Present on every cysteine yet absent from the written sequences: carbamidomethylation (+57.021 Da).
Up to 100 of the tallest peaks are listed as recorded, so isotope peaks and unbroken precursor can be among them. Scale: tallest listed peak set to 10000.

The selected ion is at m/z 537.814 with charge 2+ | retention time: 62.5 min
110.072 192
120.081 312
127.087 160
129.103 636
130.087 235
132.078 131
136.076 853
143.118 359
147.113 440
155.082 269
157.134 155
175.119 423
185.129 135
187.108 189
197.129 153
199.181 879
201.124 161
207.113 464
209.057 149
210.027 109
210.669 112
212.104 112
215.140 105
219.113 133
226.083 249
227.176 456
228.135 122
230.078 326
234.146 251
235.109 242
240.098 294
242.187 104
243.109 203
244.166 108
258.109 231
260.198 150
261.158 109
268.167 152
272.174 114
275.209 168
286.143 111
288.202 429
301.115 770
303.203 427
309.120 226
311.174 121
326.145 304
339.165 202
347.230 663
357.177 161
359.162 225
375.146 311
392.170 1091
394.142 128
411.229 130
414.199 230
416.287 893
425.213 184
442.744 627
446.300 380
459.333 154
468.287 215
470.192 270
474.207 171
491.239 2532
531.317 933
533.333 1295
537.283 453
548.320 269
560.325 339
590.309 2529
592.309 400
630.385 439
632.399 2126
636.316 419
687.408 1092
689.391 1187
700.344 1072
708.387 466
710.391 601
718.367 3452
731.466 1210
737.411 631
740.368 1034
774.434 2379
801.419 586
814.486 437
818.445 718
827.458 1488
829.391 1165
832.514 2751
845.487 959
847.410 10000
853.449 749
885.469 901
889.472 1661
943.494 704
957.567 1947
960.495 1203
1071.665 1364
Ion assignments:
147.11 y1 +K
260.20 y2 +L
347.23 y3 +S
446.30 y4 +V
533.33 y5 +S
632.40 y6 +V
731.47 y7 +V
832.51 y8 +T
243.11 b2 +NQ
129.10 y1-H2O
130.09 y1-NH3
242.19 y2-H2O
226.08 b2-NH3
326.15 b3-H2O
425.21 b4-H2O
710.39 b7-H2O
Best candidate: NQTVVSVSLK, probability 99%
Intensity explained: 16% | Bonds covered: 8 of 9 | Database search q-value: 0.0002

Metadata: Species listed for the study: Homo sapiens and Toxoplasma gondii RH. The sample: strain: RH AP2XII-1 mAID / AP2XI-2 mAID; material: infected human foreskin fibroblast cells; genotype: AP2XII-1 and AP2XI-2 conditional double knockdown (auxin-inducible degron); treatment: indole-3-acetic acid (AP2 depletion); time: 48 h; medium: DMEM with 10% fetal bovine serum. Enzyme used for proteolysis: trypsin. These spectra were measured on Q Exactive HF.